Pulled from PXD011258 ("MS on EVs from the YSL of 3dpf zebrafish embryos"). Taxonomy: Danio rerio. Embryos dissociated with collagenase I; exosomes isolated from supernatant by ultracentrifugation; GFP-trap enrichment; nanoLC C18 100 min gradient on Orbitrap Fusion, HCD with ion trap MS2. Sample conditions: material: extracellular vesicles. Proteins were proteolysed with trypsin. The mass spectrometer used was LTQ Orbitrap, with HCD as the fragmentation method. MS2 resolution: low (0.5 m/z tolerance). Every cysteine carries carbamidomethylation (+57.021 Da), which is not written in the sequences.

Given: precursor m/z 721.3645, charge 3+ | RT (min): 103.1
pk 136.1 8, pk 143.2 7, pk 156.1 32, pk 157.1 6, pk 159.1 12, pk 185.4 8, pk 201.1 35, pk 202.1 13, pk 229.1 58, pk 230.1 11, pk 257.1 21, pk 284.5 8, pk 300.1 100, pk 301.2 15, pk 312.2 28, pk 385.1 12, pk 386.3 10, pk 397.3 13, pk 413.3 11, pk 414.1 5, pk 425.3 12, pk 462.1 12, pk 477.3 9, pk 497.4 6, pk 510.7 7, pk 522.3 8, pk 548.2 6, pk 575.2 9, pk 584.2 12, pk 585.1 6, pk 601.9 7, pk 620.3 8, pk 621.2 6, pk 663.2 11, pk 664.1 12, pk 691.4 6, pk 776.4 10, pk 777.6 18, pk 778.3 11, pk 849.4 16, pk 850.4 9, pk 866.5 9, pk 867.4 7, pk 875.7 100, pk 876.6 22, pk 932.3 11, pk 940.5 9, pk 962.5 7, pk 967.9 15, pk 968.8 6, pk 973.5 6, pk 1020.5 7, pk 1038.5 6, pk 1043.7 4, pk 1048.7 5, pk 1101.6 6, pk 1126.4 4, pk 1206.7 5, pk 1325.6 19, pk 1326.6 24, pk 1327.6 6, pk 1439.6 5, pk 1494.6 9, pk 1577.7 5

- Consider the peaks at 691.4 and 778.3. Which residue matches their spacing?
  The separation is 86.9, consistent with serine (S) at residue mass 87.0.

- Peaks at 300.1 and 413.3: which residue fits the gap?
  The gap comes to 113.2. The residue that fits is leucine or isoleucine (L/I), residue mass 113.1.

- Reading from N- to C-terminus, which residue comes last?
  That is histidine (H).

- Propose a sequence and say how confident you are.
  * VEALPVDLPEHIASASFETH, probability 0.99

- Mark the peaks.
  b3+ at 300.1, y16++ at 875.7, b2+ at 229.1, a2+ at 201.1, y1+ at 156.1, y2+ at 257.1, y12+ at 1325.6, y14++ at 777.6, y8+ at 849.4, y18++ at 967.9, y8++ at 425.3, y16+++ at 584.2, y7+ at 778.3, y17++ at 932.3, b4+ at 413.3, y12++ at 663.2, y8+ iso1 at 850.4, y16-H2O++ at 866.5, y5+ at 620.3, y9+ at 962.5, y6+ at 691.4

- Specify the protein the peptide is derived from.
  Vitellogenin 6 precursor (vtg6, A0A8M1NG90), residues 908 to 927.